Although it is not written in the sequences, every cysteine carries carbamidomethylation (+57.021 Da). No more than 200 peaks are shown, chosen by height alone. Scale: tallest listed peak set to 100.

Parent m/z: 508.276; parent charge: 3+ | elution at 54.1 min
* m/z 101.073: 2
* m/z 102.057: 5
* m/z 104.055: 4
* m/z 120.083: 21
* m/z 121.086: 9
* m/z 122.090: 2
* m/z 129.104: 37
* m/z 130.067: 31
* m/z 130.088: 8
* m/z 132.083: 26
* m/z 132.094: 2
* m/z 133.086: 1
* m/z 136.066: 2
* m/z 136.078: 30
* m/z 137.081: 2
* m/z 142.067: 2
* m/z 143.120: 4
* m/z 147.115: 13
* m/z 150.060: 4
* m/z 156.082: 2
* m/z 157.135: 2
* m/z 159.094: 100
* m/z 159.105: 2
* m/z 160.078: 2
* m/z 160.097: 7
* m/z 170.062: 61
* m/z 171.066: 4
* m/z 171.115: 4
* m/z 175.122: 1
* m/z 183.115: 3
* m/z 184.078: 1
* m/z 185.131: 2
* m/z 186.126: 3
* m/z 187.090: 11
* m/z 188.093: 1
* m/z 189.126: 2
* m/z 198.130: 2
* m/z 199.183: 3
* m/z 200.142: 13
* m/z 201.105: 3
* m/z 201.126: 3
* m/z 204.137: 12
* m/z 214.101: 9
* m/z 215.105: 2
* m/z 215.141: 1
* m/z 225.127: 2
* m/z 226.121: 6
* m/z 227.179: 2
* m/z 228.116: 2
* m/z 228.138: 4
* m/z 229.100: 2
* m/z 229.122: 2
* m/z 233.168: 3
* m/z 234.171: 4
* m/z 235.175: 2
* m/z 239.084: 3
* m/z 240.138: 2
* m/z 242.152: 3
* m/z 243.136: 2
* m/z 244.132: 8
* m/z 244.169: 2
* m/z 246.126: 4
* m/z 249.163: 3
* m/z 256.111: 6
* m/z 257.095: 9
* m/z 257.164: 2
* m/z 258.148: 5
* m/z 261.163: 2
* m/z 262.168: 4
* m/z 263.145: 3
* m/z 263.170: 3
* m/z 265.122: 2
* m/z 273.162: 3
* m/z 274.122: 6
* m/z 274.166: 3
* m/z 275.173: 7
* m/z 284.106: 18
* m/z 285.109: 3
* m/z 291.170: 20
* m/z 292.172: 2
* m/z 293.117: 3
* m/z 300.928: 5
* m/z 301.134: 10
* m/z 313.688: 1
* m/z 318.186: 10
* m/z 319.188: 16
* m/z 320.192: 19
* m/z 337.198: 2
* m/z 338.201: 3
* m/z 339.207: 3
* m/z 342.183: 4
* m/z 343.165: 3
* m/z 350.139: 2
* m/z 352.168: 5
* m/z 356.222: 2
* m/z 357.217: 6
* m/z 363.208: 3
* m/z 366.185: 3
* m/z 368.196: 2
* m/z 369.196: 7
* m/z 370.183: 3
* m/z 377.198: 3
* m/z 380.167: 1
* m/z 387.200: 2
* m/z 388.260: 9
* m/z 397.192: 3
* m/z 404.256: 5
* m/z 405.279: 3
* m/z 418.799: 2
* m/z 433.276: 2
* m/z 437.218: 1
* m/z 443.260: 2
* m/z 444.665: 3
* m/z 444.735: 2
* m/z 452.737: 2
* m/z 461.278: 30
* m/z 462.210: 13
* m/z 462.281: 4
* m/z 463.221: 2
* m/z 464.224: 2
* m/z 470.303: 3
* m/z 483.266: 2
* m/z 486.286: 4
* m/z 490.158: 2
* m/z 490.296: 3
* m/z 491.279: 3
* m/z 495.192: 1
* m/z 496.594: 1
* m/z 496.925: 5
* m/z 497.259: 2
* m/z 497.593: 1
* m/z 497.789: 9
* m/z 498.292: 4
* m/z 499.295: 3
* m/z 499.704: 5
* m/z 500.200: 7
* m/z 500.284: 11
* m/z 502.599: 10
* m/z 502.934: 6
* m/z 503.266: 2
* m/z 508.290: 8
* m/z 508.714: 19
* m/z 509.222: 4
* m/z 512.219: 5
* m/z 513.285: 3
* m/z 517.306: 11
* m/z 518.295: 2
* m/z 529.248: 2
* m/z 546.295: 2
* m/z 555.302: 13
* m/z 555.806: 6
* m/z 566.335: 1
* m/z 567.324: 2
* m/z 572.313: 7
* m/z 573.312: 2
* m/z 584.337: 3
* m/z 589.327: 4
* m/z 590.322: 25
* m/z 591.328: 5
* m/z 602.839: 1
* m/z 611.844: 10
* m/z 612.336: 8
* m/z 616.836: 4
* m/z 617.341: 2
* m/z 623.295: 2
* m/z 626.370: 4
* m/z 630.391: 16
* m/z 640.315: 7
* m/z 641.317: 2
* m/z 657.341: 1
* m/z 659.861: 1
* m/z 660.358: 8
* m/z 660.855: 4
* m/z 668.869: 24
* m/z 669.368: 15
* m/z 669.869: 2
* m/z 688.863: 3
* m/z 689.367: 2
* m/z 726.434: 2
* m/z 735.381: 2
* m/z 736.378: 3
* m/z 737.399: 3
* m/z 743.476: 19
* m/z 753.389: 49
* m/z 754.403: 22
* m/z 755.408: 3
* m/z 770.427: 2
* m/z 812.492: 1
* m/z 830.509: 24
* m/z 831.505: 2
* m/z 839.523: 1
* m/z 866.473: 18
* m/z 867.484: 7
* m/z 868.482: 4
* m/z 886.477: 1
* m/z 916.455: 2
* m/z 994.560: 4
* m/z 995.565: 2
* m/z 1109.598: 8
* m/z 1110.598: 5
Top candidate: WNIDKIYEGLSGK
Confidence in the match: firm
Competing matches: none found
Mods: none
Calculated mass: 1521.7827 Da
Cleavages seen: 12 of 12
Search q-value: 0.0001
Protein match: Metal ABC transporter substrate-binding protein (RAK27_11210, A0AAW9JX80)
Position in protein: 301-313
Measured neutral mass: 1521.806 Da
Order taken from the database: none
Interpreted peaks: imm(E) at 102.057, y1-H2O at 129.104, y1-NH3 at 130.088, imm(Y) at 136.078, imm(Y) isotope at 137.081, int GL-CO at 143.120, y1 at 147.115, imm(W) at 159.094, imm(W) isotope at 160.097, int GL at 171.115, int LS-H2O at 183.115, y2-H2O at 186.126, int NI-CO at 200.142, int LS at 201.126, y2 at 204.137, int NI at 228.138, int ID at 229.122, int GLS-H2O at 240.138, int DK at 244.132, int GLS at 258.148, int YE-CO at 265.122, y3-H2O at 273.162, b2-NH3 at 284.106, b2-NH3 isotope at 285.109, y3 at 291.170, y3 isotope at 292.172, int YE at 293.117, b2 at 301.134, int NID at 343.165, int YEG at 350.139, int IDK at 357.217, y7-H2O 2+ at 368.196, y7 2+ at 377.198, b3-NH3 at 397.192, y4 at 404.256, y5 at 461.278, y5 isotope at 462.281, int IDKI at 470.303, y9 2+ at 497.789, y9 2+ isotope at 498.292, precursor-NH3 3+ at 502.599, precursor-NH3 3+ isotope at 502.934, precursor-NH3 3+ 2nd isotope at 503.266, b4-NH3 at 512.219, b4 at 529.248, y10-H2O 2+ at 546.295, y10 2+ at 555.302, y10 2+ isotope at 555.806, y6-H2O at 572.313, y6-H2O isotope at 573.312, y6 at 590.322, y6 isotope at 591.328, y11-H2O 2+ at 602.839, y11 2+ at 611.844, b5-NH3 at 640.315, b5-NH3 isotope at 641.317, b5 at 657.341, y12-H2O 2+ at 659.861, y12-NH3 2+ at 660.358, y12-NH3 2+ isotope at 660.855, y12 2+ at 668.869, y12 2+ isotope at 669.368, y12 2+ 2nd isotope at 669.869, y7-H2O at 735.381, y7 at 753.389, b6 at 770.427, y8 at 866.473, y8 isotope at 867.484, y8 2nd isotope at 868.482, y10 at 1109.598, y10 isotope at 1110.598
Probably co-isolated: WSLLELQK/2 at m/z 508.80, with b2 at 274.122, y2 at 275.173, y3 at 388.260, y4 at 517.306, y5 at 630.391, y6 at 743.476, y7 at 830.509

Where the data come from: Conditions of this sample: material: bacterial cells; medium: meat simulation medium; time: exponential growth phase. Proteins were proteolysed with trypsin. The spectra come from Q Exactive HF-X, and fragmentation was by HCD.